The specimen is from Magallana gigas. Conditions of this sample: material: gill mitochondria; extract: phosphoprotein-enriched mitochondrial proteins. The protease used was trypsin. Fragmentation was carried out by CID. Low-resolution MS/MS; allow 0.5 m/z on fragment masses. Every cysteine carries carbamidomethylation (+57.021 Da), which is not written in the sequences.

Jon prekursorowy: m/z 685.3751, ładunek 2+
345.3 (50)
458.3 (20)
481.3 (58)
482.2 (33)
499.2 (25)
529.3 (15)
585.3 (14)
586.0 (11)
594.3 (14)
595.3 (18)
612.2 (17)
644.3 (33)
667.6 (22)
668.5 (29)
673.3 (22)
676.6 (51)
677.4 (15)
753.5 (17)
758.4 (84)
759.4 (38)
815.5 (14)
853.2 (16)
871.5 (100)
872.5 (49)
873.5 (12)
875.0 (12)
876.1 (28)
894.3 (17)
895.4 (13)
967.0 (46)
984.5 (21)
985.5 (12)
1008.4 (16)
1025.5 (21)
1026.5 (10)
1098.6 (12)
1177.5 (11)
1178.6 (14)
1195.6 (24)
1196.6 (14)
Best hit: EAANLLNDALGIR
How sure: very high, 99%
Molecular formula: C58H100N18O20 | Share of listed intensity explained: 72% | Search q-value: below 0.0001 | Observed mass: 1368.736 Da
Peak assignments:
* 871.5 = y(8)+
* 758.4 = y(7)+
* 481.3 = b(5)-H2O+
* 676.6 = p-H2O++
* 345.3 = y(3)+
* 872.5 = y(8)+ isotope
* 759.4 = y(7)+ isotope
* 644.3 = y(6)+
* 499.2 = b(5)+
* 1195.6 = b(12)+
* 984.5 = y(9)+
* 1025.5 = b(10)+
* 458.3 = y(4)+
* 595.3 = b(6)-NH3+
* 894.3 = b(9)-H2O+
* 612.2 = b(6)+
* 1008.4 = b(10)-NH3+
* 529.3 = y(5)+
* 1178.6 = b(12)-NH3+
* 1196.6 = b(12)+ isotope
* 594.3 = b(6)-H2O+
* 585.3 = y(11)++
* 1098.6 = y(10)+
* 985.5 = y(9)+ isotope
* 1177.5 = b(12)-H2O+
* 1026.5 = b(10)+ isotope